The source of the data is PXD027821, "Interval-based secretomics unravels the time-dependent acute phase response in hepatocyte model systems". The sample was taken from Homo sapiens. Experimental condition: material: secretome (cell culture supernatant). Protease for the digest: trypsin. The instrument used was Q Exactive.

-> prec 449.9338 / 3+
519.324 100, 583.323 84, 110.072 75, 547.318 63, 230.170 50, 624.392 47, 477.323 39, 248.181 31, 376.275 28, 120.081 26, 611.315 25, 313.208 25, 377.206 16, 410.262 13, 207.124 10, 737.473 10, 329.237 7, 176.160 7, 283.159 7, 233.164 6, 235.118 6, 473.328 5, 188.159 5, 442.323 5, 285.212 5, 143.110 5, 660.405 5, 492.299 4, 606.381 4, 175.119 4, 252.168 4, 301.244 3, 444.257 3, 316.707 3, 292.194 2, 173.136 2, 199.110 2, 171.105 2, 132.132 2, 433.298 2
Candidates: {"[TMT6plex]-M[Oxidation]PHLFTK[TMT6plex]": "almost certain, 98%"}
Modified residues: a TMT 6/10/11-plex tag on the N-terminus, oxidation on M1 and a TMT 6/10/11-plex tag on K7
Elemental formula: C57[13C]8H104N12[15N]2O14S
Calculated monoisotopic mass: 1346.7786 Da
Error: +0.7 ppm
Intensity explained: 68%
Bonds covered: 5 of 6
Source protein: Proteasome adapter and scaffold protein ECM29 (ECPAS, Q5VYK3)
Taxon: Homo sapiens
Ion assignments: y1 = 376.275 | y2 = 477.323 | y3 = 624.392 | y4 = 737.473 | b1 = 377.206 | b3 = 611.315 | y3-H2O = 606.381 | b2-CH4SO = 410.262 | b3-CH4SO = 547.318 | b4-CH4SO = 660.405 | a3 = 583.323 | prec-NH3^3+ = 444.257 | int PH-CO = 207.124 | int PH = 235.118 | imm(H) = 110.072 | imm(F) = 120.081 | cleaved tag = 230.170